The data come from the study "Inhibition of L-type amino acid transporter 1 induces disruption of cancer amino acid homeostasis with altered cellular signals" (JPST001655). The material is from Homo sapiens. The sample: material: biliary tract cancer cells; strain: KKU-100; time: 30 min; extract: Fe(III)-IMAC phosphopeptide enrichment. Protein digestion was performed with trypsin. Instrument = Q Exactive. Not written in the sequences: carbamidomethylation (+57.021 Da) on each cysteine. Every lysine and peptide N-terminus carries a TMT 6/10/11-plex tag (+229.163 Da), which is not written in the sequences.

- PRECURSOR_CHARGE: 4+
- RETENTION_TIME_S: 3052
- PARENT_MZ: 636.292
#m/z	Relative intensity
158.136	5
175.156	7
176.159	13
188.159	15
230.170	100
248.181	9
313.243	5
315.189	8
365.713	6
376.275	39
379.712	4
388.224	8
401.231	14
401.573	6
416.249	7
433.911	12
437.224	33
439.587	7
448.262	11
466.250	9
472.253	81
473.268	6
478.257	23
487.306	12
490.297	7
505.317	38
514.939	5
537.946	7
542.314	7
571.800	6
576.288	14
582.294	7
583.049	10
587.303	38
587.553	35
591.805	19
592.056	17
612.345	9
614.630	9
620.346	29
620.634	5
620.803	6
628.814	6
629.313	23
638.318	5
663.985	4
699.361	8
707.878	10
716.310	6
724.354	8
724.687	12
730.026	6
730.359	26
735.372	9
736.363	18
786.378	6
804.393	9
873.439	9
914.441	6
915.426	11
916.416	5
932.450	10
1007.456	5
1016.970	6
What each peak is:
- 230.170: whole tag
- 376.275: y1+
- 505.317: y2+
- 437.224: b5++
- 620.346: y3+
- 487.306: y2-H2O+
- 932.450: y6-H3PO4+
- 707.878: b8-H3PO4++
- 735.372: y4+
- 612.345: b3-NH3+
- 873.439: b5+
- 804.393: y5-H3PO4+
- 315.189: b3++
- 416.249: b1+
- 473.268: b2+
- 379.712: b4++
Likeliest peptide: WGREDKS[Phospho]DQS[Phospho]DDEK
Reliability: 0.99
Other candidates: nothing close
PTMs: phosphorylation on S7 and phosphorylation on S10
Theoretical neutral mass: 2541.1394 Da
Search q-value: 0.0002
Measured neutral mass: 2541.139 Da
Residues whose order the peaks leave open: K6-S10